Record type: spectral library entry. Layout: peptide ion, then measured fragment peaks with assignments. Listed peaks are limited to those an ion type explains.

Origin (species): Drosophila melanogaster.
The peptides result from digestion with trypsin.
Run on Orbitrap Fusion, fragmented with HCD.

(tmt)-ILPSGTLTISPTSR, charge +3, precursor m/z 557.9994
- 175.119 115 (y1)
- 187.144 200 (TL-CO internal)
- 197.128 46 (TL-H2O internal)
- 215.139 88 (TL internal)
- 230.170 102 (tag ion)
- 230.629 70 (y4²⁺)
- 315.259 92 (a1)
- 343.254 332 (b1)
- 363.198 48 (y3)
- 428.343 50 (a2)
- 443.225 156 (y4-NH3)
- 456.338 942 (b2)
- 460.251 447 (y4)
- 529.273 43 (y5-H2O)
- 530.256 84 (y5-NH3)
- 547.283 1000 (y5)
- 640.423 238 (b4)
- 660.367 558 (y6)
- 697.444 435 (b5)
- 743.404 46 (y7-H2O)
- 761.415 751 (y7)
- 770.497 174 (a6)
- 780.481 378 (b6-H2O)
- 798.492 573 (b6)
- 856.489 42 (y8-H2O)
- 874.499 109 (y8)
- 911.576 92 (b7)
- 994.613 153 (b8-H2O)
- 1012.624 57 (b8)
Posterior probability: 99%

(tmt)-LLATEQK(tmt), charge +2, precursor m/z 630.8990
- 230.170 1000 (tag ion)
- 315.259 251 (a1)
- 343.254 505 (b1)
- 376.275 333 (y1)
- 428.343 64 (a2)
- 456.338 351 (b2)
- 504.334 238 (y2)
- 527.375 246 (b3)
- 621.894 57 (p-H2O²⁺)
- 628.423 134 (b4)
- 633.376 141 (y3)
- 729.470 41 (a5)
- 734.424 281 (y4)
- 757.465 176 (b5)
- 805.461 380 (y5)
- 885.524 92 (b6)
- 918.545 394 (y6)
Posterior probability: 99%

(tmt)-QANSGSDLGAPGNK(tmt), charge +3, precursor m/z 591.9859
- 155.081 70 (PG internal)
- 230.170 350 (tag ion)
- 314.186 50 (y4-NH3²⁺)
- 322.699 345 (y4²⁺)
- 330.233 44 (a1)
- 358.228 157 (b1)
- 376.275 180 (y1)
- 429.265 126 (b2)
- 473.291 29 (y2-NH3)
- 490.318 228 (y2)
- 530.312 32 (y3-NH3)
- 543.308 244 (b3)
- 547.339 641 (y3)
- 602.345 31 (a4)
- 627.364 30 (y4-NH3)
- 630.340 121 (b4)
- 644.392 988 (y4)
- 687.361 115 (b5)
- 715.430 37 (y5)
- 746.398 37 (a6)
- 756.383 31 (b6-H2O)
- 772.450 97 (y6)
- 774.393 85 (b6)
- 871.410 61 (b7-H2O)
- 872.392 48 (b7-NH3)
- 889.420 1000 (b7)
- 1002.504 73 (b8)
- 1059.525 212 (b9)
- 1102.567 54 (a10)
- 1130.562 69 (b10)
Posterior probability: 99%

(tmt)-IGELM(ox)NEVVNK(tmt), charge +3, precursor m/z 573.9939
- 216.097 46 (NE-CO internal)
- 226.082 133 (NE-H2O internal)
- 230.170 408 (tag ion)
- 244.092 124 (NE internal)
- 262.085 80 (M(ox)N internal)
- 315.259 44 (a1)
- 343.253 97 (b1)
- 376.275 359 (y1)
- 391.127 32 (M(ox)NE internal)
- 400.275 62 (b2)
- 473.291 100 (y2-NH3)
- 490.318 845 (y2)
- 501.322 81 (a3)
- 529.317 664 (b3)
- 572.359 59 (y3-NH3)
- 589.386 1000 (y3)
- 614.407 118 (a4)
- 624.391 98 (b4-H2O)
- 642.401 915 (b4)
- 688.454 375 (y4)
- 725.438 165 (b5-CH4SO)
- 771.426 35 (b5-H2O)
- 789.436 419 (b5)
- 817.497 34 (y5)
- 839.481 80 (b6-CH4SO)
- 903.479 130 (b6)
- 931.540 35 (y6)
- 968.523 115 (b7-CH4SO)
- 1004.525 44 (a7)
- 1032.521 156 (b7)
Posterior probability: 99%

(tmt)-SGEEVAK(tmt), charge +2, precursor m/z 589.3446
- 230.170 1000 (tag ion)
- 289.207 114 (a1)
- 316.114 22 (GEE internal)
- 317.202 220 (b1)
- 346.228 26 (a2)
- 374.223 99 (b2)
- 376.275 438 (y1)
- 447.313 463 (y2)
- 475.271 125 (a3)
- 503.266 323 (b3)
- 546.381 321 (y3)
- 580.340 233 (p-H2O²⁺)
- 604.314 167 (a4)
- 632.309 689 (b4)
- 657.414 34 (y4-H2O)
- 675.424 241 (y4)
- 703.383 148 (a5)
- 731.378 455 (b5)
- 774.420 42 (a6)
- 802.415 311 (b6)
- 804.467 69 (y5)
- 861.488 270 (y6)
Posterior probability: 99%